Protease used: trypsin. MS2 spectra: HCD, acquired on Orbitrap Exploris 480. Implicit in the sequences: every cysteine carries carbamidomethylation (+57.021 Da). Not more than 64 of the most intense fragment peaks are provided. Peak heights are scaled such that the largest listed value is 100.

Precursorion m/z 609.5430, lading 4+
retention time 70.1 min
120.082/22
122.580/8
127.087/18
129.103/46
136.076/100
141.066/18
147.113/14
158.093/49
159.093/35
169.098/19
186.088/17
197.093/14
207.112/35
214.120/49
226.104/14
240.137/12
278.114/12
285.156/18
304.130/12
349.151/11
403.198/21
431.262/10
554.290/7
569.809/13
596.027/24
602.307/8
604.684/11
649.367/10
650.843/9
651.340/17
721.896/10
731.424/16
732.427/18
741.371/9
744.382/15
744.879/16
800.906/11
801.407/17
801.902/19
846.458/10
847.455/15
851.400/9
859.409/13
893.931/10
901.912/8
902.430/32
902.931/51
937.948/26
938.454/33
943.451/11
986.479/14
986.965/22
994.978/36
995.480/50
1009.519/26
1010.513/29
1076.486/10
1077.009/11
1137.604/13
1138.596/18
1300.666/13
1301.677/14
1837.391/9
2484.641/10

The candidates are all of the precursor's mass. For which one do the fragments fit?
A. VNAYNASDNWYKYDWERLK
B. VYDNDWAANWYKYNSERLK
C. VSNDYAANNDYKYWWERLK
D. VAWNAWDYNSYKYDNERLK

Select A (VNAYNASDNWYKYDWERLK).

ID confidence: 99%
Marked peaks:
ion	m/z
imm Y	136.076
b2	214.120
y1-H2O	129.103
imm W	159.093
y7 iso1	1010.513
y7	1009.519
y11^2 iso2	801.902
b3	285.156
y11^2 iso1	801.407
y5	731.424
y9 iso1	1301.677
y1	147.113
b2-NH3	197.093
y9	1300.666
y8	1137.604
int NAY	349.151
y11^2	800.906
y6	846.458
y9^2	650.843
y13^2	901.912